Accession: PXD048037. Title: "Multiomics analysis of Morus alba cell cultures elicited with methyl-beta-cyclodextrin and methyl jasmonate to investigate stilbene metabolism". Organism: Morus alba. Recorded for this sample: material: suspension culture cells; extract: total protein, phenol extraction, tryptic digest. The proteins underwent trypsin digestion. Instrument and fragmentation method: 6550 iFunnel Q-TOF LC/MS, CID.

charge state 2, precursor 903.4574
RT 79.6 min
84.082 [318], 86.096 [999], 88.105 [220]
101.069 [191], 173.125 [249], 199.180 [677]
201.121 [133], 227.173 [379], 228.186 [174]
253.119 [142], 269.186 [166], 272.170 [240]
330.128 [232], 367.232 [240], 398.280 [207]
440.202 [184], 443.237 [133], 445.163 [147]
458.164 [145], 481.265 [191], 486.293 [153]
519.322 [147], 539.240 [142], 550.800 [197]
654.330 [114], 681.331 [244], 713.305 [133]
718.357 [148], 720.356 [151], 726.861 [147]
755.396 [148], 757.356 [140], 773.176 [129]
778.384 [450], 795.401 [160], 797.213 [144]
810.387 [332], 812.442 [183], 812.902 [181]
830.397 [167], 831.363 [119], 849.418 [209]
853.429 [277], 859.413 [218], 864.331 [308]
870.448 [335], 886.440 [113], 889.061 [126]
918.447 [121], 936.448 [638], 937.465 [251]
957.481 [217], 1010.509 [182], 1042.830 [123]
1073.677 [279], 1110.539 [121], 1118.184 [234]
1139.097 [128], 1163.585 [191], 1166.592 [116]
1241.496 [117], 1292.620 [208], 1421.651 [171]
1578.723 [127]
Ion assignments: 272.170 is y2 +PR, 681.331 is y5 +FDF, 778.384 is y6 +P, 849.418 is y7 +A, 936.448 is y8 +S, 1163.585 is y10 +NL, 1292.620 is y11 +E, 1421.651 is y12 +E, 201.121 is b2 +SI, 870.448 is b8, 957.481 is b9 +S, 918.447 is y8-H2O, 367.232 is b4-H2O, 853.429 is b8-NH3, 1010.509 is b10-H2O, 173.125 is a2, 330.128 is int(AEE), 86.096 is Imm-L/I
ID: SIIAEENLSAPFDFPR
Posterior probability: 99%
PTMs: none
Elemental formula: C82H124N20O26
Monoisotopic mass: 1804.8996 Da
Error: +0.4 ppm
Matched intensity: 38%